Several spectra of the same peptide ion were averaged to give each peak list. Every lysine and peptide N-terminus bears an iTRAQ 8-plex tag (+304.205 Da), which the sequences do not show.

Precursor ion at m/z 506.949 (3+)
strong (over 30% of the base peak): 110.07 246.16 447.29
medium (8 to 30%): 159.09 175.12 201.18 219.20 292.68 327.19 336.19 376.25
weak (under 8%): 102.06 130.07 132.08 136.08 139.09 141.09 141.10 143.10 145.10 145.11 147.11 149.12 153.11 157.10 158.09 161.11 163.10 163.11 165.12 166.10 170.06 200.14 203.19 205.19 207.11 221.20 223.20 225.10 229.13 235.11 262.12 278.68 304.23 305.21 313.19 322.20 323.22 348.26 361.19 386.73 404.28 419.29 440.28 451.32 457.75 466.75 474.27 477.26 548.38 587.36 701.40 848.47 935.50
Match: AAHSFNLLDAR
P(correct): 0.99
Other possibilities: -
Modifications: only the fixed ones | Molecular formula: C60[13C]7H107N20[15N]O19 | Calculated monoisotopic mass: 1517.8257 Da | Backbone bonds with an ion: 10 of 10 | Protein match: Glycine--tRNA ligase alpha subunit (glyQ, P00960) | Position in protein: 251-261 | Taxon: Escherichia coli
Peak labels: 175.12 is y1 +R; 246.16 is y2 +A; 361.19 is y3 +D; 474.27 is y4 +L; 587.36 is y5 +L; 701.40 is y6 +N; 848.47 is y7 +F; 935.50 is y8 +S; 376.25 is b1 +A; 447.29 is b2 +A; 292.68 is b3++ +H; 336.19 is b4++ +S; 466.75 is b6++ +FN; 158.09 is y1-NH3; 229.13 is y2-NH3; 327.19 is b4-H2O++; 457.75 is b6-H2O++; 348.26 is a1; 419.29 is a2; 207.11 is int SF-CO; 225.10 is int HS; 235.11 is int SF; 262.12 is int FN; 110.07 is immonium H; 305.21 is intact tag

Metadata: Source organism: Escherichia coli. Fragmentation | HCD.